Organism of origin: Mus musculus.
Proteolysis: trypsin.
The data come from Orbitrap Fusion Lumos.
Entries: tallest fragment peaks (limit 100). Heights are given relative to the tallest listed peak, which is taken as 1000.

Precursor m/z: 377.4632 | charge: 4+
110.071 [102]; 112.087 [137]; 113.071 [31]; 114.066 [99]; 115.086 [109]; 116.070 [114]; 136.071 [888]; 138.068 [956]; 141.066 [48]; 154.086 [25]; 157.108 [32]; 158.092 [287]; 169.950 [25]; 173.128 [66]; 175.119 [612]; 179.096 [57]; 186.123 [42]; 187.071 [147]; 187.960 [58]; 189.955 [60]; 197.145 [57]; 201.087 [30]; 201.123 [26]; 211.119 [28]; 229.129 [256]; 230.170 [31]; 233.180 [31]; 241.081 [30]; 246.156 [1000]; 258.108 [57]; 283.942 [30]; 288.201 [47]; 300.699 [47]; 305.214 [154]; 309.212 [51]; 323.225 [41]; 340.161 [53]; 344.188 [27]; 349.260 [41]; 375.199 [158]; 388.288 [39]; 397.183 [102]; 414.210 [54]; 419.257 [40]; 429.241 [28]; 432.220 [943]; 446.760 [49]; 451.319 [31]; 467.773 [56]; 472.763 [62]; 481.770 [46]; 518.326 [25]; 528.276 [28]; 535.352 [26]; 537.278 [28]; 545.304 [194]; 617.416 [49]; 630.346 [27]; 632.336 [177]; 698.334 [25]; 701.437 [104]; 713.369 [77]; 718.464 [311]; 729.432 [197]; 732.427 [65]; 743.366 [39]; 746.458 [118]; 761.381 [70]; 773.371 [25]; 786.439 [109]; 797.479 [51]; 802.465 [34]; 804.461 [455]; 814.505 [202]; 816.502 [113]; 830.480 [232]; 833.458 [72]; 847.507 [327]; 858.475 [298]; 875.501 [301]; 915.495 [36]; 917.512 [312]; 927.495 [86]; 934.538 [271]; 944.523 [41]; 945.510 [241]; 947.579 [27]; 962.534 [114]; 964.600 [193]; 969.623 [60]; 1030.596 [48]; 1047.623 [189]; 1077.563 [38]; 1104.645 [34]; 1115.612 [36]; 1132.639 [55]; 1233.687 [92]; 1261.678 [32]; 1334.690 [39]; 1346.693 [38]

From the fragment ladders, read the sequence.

At charge 4+, a precursor m/z of 377.4632 gives a neutral mass of 1505.824 Da.

y series (read from the C-terminus; start 19.018, water plus a proton):
y1 175.119: +156.101 = R
y2 246.156: +71.037 = A
y3 375.199: +129.043 = E
y4 432.220: +57.021 = G
y5 545.304: +113.084 = L/I
y6 632.336: +87.032 = S
y7 761.381: +129.045 = E
Subtracting the last y ion from MH+: 745.45 = an unassigned stretch

b ions: N-terminus first, starting mass one proton (1.007):
b2 617.416: +616.409 = tentatively R + R, after taking off the terminal +304.21
b3 746.458: +129.042 = E
b4 875.501: +129.043 = E
b5 962.534: +87.033 = S
b7 1132.639: +170.105 = a gap that could be A + V, or G + L/I
b8 1261.678: +129.039 = E
From the last b ion to the whole peptide (MH+, less water): 227.14 = a gap that could be A + R, or L/I + N, or Q + V

From these steps alone: (616.409 Da)EESLGEAR. Each L may be isoleucine.

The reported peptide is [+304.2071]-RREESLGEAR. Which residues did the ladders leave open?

[+304.2071]-RR accounts for the 616.409 gap (calc. 616.409).
Its calculated mass is 1505.823 Da, and the precursor gives 1505.824.

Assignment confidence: very strong
Identified fragments: 112.087 [R-NH3 immonium], 157.108 [y1-H2O+], 158.092 [y1-NH3+], 173.128 [int(SL-CO)], 175.119 [y1+], 179.096 [y3-H2O++], 187.071 [int(GE)], 201.087 [int(EA)], 201.123 [int(SL)], 229.129 [y2-NH3+], 246.156 [y2+], 258.108 [int(GEA)], 300.699 [b2-NH3++], 305.214 [cleaved tag], 309.212 [b2++], 375.199 [y3+], 414.210 [y4-H2O+], 432.220 [y4+], 472.763 [b5-H2O++], 481.770 [b5++], 528.276 [y5-NH3+], 545.304 [y5+], 617.416 [b2+], 632.336 [y6+], 718.464 [a3+], 729.432 [b3-NH3+], 743.366 [y7-H2O+], 746.458 [b3+], 761.381 [y7+], 847.507 [a4+], 858.475 [b4-NH3+], 875.501 [b4+], 934.538 [a5+], 944.523 [b5-H2O+], 945.510 [b5-NH3+], 962.534 [b5+], 1104.645 [a7+], 1115.612 [b7-NH3+], 1132.639 [b7+], 1233.687 [a8+], 1261.678 [b8+]